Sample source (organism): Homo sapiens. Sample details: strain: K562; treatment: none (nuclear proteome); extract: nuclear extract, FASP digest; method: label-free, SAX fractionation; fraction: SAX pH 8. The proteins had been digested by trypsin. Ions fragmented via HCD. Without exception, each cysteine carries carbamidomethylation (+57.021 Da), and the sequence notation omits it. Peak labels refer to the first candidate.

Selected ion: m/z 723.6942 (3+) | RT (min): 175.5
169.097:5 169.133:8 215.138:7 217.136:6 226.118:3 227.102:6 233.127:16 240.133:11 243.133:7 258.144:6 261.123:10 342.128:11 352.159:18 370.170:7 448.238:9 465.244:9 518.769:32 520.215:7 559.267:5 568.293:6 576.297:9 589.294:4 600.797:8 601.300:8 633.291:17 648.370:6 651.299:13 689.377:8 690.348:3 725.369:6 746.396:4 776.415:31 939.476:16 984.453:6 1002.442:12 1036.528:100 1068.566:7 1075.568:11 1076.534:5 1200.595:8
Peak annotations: 1036.528: y9; 518.769: y9^2; 776.415: y7; 633.291: b6-18; 939.476: y8; 233.127: int. YP-28; 651.299: b6; 1002.442: b11-18; 261.123: int. YP; 576.297: y5; 448.238: y4; 689.377: y6; 370.170: int. PAGGS; 215.138: int. LE-28; 243.133: int. LE; 258.144: y2-18; 169.097: int. PA; 559.267: y5-17; 589.294: int. PYSIQ; 226.118: int. PAG; 690.348: int. PYSIQT
Proposed peptide: TSLEGYPAGGSLPYSIQTAEK (confidence 0.90)
Chemical formula: C96H149N23O34; Calculated monoisotopic mass: 2168.0637 Da; Matched intensity: 68%; Backbone bonds with an ion: 7 of 20; Protein match: Tyrosyl-DNA phosphodiesterase 1 (TDP1, Q9NUW8); Species: Homo sapiens